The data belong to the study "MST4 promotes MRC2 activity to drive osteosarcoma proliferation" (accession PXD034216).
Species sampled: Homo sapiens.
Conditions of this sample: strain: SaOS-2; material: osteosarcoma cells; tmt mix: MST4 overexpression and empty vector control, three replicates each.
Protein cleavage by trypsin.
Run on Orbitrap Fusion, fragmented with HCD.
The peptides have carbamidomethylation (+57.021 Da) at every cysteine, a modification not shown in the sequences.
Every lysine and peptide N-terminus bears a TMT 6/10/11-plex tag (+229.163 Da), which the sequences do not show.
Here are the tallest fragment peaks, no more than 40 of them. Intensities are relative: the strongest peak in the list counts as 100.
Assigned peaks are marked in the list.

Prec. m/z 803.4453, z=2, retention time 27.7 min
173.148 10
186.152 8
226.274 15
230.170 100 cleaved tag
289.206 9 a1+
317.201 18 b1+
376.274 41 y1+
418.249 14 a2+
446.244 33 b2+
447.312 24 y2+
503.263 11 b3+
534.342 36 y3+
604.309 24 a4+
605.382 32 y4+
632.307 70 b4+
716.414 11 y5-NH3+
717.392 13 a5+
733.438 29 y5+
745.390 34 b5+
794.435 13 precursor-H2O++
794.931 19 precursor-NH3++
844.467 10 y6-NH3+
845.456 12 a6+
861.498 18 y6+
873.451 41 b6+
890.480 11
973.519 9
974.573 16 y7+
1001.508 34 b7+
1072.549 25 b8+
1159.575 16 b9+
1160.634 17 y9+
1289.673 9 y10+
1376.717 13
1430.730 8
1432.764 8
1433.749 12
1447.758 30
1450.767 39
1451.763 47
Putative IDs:
- SEGELQQASAK	99%
PTMs: only the fixed ones
Molecular formula: C62[13C]8H118N16[15N]2O24
Calculated mass: 1604.8775 Da
Matched intensity: 78%
Cleavages seen: 10 of 10
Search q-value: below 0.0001
From protein: Golgin subfamily A member 4 (GOLGA4, Q13439)
Residues: 789-799
Organism: Homo sapiens
Residues the ladder does not order: none